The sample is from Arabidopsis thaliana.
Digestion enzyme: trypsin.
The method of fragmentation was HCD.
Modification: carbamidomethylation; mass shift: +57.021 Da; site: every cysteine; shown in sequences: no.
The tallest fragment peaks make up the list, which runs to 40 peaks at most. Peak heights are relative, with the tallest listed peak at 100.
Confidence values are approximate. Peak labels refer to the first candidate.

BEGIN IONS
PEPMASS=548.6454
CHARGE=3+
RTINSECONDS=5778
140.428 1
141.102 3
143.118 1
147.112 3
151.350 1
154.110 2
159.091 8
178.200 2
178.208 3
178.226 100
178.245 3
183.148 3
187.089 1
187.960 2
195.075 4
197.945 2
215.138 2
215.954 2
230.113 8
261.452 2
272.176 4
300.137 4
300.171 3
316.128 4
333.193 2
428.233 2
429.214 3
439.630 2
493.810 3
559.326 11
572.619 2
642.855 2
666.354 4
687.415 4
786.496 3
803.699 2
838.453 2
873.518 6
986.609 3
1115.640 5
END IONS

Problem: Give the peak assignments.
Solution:
147.11 → y1
559.33 → y5
687.42 → y6
786.50 → y7
873.52 → y8
986.61 → y9
493.81 → y9 2+
1115.64 → y10
230.11 → b2
642.86 → y11-NH3 2+
300.14 → int. PAM
428.23 → int. KPAM
429.21 → int. LWE
159.09 → imm(W)

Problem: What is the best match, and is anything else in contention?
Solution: TQLWELSVKPAMLK
Estimated confidence: 99%

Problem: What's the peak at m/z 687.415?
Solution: Ion: y6. m/z: 687.415. Corresponds to the last 6 residues (KPAMLK), charge 1+.

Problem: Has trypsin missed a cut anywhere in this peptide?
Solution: None.